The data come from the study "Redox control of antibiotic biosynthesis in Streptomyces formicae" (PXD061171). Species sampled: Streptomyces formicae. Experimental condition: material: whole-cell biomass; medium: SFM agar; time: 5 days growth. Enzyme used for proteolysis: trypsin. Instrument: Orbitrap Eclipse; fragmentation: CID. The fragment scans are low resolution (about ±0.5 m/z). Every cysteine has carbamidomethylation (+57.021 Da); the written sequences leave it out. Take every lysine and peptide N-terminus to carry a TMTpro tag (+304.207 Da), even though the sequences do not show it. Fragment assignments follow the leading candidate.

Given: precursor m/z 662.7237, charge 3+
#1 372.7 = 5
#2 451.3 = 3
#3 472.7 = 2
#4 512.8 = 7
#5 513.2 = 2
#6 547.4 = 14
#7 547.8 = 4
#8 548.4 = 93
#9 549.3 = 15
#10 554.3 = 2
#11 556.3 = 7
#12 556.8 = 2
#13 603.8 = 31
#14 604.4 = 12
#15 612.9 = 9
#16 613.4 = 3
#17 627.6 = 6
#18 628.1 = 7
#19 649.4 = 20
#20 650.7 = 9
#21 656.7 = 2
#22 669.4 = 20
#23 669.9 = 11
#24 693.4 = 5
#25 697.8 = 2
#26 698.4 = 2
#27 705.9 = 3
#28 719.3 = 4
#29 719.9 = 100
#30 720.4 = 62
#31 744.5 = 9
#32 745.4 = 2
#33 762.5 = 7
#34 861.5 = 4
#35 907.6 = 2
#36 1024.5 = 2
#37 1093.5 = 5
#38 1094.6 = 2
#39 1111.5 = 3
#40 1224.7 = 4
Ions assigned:
m/z 451.3: y1 +K
m/z 548.4: y2 +P
m/z 649.4: y3 +T
m/z 693.4: b3 +TTW
m/z 861.5: b5 +PA
m/z 1024.5: b6 +Y
m/z 512.8: b6++
m/z 1111.5: b7 +S
m/z 556.3: b7++
m/z 1224.7: b8 +L
m/z 612.9: b8++
m/z 669.4: b9++ +L
m/z 719.9: b10++ +T
m/z 744.5: y4-H2O
m/z 1093.5: b7-H2O
m/z 547.4: b7-H2O++
m/z 603.8: b8-H2O++
m/z 656.7: precursor-H2O+++
m/z 549.3: y2 iso1
m/z 745.4: y4-H2O iso1
m/z 1094.6: b7-H2O iso1
Best match: TTWPAYSLLTPK - confident, 99%
Modifications: only the fixed ones; Calculated mass: 1985.1483 Da; Explained intensity: 71%; Bonds covered: 8 of 11; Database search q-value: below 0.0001; From protein: Alpha-1,2-mannosidase (KY5_6162c, A0A291QH95); Species: Streptomyces formicae; Residues the ladder does not order: T1-W3, P4-A5